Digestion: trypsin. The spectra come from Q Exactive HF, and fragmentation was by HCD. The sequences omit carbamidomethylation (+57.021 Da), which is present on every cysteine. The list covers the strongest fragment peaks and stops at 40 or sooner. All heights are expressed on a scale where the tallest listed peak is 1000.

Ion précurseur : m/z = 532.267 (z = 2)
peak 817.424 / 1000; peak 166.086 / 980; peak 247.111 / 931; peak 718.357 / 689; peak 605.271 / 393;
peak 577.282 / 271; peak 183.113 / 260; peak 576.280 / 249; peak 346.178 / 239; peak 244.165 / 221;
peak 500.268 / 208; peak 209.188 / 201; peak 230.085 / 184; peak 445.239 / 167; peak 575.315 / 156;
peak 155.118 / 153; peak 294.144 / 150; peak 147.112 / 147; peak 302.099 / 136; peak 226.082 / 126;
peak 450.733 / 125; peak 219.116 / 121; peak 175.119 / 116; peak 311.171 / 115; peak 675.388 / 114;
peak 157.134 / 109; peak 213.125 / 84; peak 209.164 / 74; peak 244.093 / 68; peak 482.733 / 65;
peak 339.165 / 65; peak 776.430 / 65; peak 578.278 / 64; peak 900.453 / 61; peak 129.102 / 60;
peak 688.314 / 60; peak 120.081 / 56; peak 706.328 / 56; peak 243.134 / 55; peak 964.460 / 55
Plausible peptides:
1. VM[Oxidation]VICSNPK	99%
Modified residues: oxidation on M2 | Elemental formula: C44H78N12O14S2 | Calculated monoisotopic mass: 1062.5202 Da | Explained intensity: 57% | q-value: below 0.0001 | Protein: Large ribosomal subunit protein bL36 (rpmJ, A0A3Q8CS54) | Position in protein: 23-31 | Protein's organism: Liquorilactobacillus hordei | Neutral mass: 1062.519 Da
What each peak is: 147.112 = y1, 244.165 = y2, 445.239 = y4, 605.271 = y5, 718.357 = y6, 817.424 = y7, 964.460 = y8, 482.733 = y8++, 247.111 = b2, 346.178 = b3, 706.328 = b6, 129.102 = y1-H2O, 450.733 = y8-CH4SO++, 183.113 = b2-CH4SO, 688.314 = b6-H2O, 219.116 = a2, 500.268 = parent-CH4SO++